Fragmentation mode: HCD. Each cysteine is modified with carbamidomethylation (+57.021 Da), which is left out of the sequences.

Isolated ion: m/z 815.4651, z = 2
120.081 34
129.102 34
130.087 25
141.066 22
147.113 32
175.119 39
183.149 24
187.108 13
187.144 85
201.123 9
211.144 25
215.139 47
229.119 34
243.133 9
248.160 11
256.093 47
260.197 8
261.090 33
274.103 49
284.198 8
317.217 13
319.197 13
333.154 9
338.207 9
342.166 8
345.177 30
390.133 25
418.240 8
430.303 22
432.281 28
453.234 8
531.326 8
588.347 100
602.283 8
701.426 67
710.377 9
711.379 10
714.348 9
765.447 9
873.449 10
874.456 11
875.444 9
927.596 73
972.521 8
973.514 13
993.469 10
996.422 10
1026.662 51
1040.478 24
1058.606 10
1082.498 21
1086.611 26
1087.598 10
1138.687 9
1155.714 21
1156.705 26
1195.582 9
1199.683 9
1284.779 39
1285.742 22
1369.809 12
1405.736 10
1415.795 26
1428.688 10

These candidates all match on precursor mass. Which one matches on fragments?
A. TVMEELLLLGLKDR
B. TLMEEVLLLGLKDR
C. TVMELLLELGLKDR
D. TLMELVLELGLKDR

The answer is B, TLMEEVLLLGLKDR. Totals of matched b and y ions: 7 for A, 10 for B, 6 for C and 8 for D.

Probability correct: 99%
Ion assignments:
- 175.119: y1
- 187.144: a2
- 215.139: b2
- 284.198: LLG internal
- 390.133: MEE internal
- 418.240: y3
- 531.326: y4
- 588.347: y5
- 701.426: y6
- 927.596: y8
- 1026.662: y9
- 1138.687: y10-NH3
- 1155.714: y10
- 1415.795: y12